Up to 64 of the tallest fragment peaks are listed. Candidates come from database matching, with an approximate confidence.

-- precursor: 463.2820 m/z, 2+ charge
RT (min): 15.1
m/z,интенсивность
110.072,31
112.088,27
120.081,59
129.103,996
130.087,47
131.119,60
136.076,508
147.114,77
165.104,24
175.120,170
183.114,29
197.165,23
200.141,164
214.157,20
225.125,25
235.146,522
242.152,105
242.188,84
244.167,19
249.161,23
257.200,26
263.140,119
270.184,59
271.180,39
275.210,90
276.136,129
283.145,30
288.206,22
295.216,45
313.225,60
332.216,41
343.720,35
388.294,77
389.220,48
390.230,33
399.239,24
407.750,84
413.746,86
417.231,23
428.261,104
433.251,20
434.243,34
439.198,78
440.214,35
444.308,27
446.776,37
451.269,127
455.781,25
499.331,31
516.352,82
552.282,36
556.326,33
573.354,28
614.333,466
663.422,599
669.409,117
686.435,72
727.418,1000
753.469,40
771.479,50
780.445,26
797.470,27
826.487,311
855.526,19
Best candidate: VYFQLKK
Posterior probability: 99%
PTMs: none; Formula: C46H72N10O10; Calculated monoisotopic mass: 924.5433 Da; Precursor mass error: +6.6 ppm; Backbone bonds with an ion: 6 of 6; Taxon: Acididesulfobacillus acetoxydans; Precursor neutral mass: 924.549 Da; Order not shown by the fragments: none
Ion assignments: 129.10 y_1-H2O | 663.42 y_5 | 235.15 a_2 | 136.08 Imm-Y | 826.49 y_6 | 263.14 b_2 | 275.21 y_2 | 413.75 y_6 2+ | 516.35 y_4 | 439.20 int YFQ | 388.29 y_3 | 147.11 y_1 | 120.08 Imm-F | 389.22 int FQL | 130.09 y_1-NH3 | 332.22 y_5 2+ | 552.28 int YFQL | 390.23 b_6 2+ | 499.33 y_4-NH3 | 257.20 y_2-H2O

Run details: Sample source (organism): Acididesulfobacillus acetoxydans. Sample conditions: strain: DSM 29876; material: cells; medium: anoxic basal medium with glycerol and yeast extract; time: mid-exponential phase; treatment: nitrate as electron acceptor (20 mM nitrate). The sample was digested using trypsin. Measured on Orbitrap Exploris 480 (HCD).